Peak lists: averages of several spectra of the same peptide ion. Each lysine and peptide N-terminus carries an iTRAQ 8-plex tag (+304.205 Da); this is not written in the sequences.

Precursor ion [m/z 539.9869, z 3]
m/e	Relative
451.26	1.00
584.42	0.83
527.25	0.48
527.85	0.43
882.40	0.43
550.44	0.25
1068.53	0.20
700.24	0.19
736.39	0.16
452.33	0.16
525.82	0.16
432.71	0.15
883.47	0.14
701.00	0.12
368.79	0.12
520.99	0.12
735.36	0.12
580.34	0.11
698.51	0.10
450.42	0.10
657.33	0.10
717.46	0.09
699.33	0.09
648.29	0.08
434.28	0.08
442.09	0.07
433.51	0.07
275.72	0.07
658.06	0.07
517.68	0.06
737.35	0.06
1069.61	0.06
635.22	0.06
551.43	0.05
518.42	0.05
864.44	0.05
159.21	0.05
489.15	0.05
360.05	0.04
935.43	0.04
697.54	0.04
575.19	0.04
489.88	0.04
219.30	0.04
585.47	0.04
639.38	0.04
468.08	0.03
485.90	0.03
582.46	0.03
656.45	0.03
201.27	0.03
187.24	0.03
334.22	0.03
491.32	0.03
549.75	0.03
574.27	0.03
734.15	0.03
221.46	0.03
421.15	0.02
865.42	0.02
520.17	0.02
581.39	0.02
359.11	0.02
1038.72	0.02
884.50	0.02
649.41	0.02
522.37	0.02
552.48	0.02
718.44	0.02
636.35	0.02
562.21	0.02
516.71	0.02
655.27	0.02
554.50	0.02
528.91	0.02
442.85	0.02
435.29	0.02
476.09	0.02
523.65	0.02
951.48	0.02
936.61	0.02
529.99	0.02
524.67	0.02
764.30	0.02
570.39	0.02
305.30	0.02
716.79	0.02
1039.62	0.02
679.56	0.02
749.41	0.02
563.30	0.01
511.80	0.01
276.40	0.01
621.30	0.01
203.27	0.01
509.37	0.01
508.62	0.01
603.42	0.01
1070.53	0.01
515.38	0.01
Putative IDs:
- ETLSFWVK: very high
Modifications: only the fixed ones; Elemental formula: C63[13C]14H120N16[15N]2O19; Monoisotopic mass: 1616.9388 Da; Bonds covered: 5 of 7; Species: Arabidopsis thaliana
Peak identities:
ion	m/z
b5-H2O++	432.71
y1	451.26
y1 isotope	452.33
y5++	485.90
b6-H2O++	525.82
y2	550.44
y2 isotope	551.43
b7++	584.42
b3	648.29
b3 isotope	649.41
b4	735.36
y3	736.39
y3 isotope	737.35
b5-H2O	864.44
b5-H2O isotope	865.42
b5	882.40
b6	1068.53
b6 isotope	1069.61

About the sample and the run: The sample was taken from Arabidopsis thaliana. The peptide ions were fragmented by CID. Low-resolution MS/MS; allow 0.5 m/z on fragment masses.